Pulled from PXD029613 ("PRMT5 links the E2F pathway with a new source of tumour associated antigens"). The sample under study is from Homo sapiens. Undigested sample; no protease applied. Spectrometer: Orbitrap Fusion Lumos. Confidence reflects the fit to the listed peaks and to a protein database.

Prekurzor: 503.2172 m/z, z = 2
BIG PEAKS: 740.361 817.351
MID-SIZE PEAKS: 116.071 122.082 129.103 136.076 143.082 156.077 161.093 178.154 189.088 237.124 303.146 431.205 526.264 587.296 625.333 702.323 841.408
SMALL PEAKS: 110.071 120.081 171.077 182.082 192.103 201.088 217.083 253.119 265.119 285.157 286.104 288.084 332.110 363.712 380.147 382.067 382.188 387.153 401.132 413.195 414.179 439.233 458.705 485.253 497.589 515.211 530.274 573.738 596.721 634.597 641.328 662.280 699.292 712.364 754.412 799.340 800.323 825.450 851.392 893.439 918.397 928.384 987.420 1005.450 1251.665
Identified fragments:
y1+	156.08
y2+	303.15
y3+	431.21
y4+	530.27
y5+	587.30
y6+	702.32
y7+	817.35
y8+	918.40
b2+	189.09
y3-H2O+	413.20
y3-NH3+	414.18
y7-H2O+	799.34
y7-NH3+	800.32
b2-H2O+	171.08
b3-H2O+	286.10
b4-H2O+	401.13
a2+	161.09
internal TD	217.08
internal GVQ	285.16
internal DDG	288.08
internal TDD	332.11
internal DDGV	387.15
immonium H	110.07
immonium F	120.08
Best candidate: STDDGVQFH (0.99)
PTMs: none
Formula: C42H60N12O17
Precursor error: -0.1 ppm
Bond coverage: 8 of 8
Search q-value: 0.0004
From protein: 116 kDa U5 small nuclear ribonucleoprotein component (EFTUD2, Q15029)
Order not fixed by the main ion series: none